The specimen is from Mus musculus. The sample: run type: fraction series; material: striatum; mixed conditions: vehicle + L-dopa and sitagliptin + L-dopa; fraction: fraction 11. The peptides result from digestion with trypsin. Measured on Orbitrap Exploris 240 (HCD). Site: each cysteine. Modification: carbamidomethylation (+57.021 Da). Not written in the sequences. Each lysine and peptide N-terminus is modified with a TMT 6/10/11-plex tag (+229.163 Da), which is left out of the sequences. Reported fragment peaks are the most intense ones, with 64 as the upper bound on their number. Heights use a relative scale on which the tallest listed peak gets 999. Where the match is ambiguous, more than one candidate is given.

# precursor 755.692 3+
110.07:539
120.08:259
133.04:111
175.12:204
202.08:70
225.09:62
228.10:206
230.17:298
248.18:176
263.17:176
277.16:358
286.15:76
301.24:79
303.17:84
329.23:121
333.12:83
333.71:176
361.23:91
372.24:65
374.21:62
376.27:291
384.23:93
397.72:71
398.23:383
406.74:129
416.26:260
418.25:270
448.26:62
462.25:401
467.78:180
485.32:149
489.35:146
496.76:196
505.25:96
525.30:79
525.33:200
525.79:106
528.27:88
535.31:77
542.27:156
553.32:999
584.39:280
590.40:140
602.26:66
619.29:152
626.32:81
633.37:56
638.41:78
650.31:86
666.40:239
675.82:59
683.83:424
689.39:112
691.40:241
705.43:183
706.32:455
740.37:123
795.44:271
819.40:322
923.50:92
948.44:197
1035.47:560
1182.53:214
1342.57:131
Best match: VSHLEQCFSELSNMAAGR
Match probability: 99%
Mods: only the fixed ones
Intensity explained: 65%
Cleavages seen: 16 of 17
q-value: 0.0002
Protein: Spectrin beta chain, erythrocytic (Sptb, P15508)
Location: 604-621
Taxon: Mus musculus
Neutral mass: 2264.054 Da
Assigned peaks: 175.12 (y1), 303.17 (y3), 374.21 (y4), 505.25 (y5), 619.29 (y6), 706.32 (y7), 819.40 (y8), 948.44 (y9), 1035.47 (y10), 1182.53 (y11), 1342.57 (y12), 329.23 (b1), 416.26 (b2), 553.32 (b3), 277.16 (b3^2), 666.40 (b4), 333.71 (b4^2), 795.44 (b5), 398.23 (b5^2), 923.50 (b6), 462.25 (b6^2), 542.27 (b7^2), 286.15 (y3-NH3), 602.26 (y6-NH3), 535.31 (b3-H2O), 650.31 (b9-H2O^2), 301.24 (a1), 525.33 (a3), 638.41 (a4), 202.08 (internal SN), 225.09 (internal SH), 333.12 (internal SNM), 110.07 (imm H), 120.08 (imm F), 133.04 (imm C(cam)), 230.17 (cleaved tag)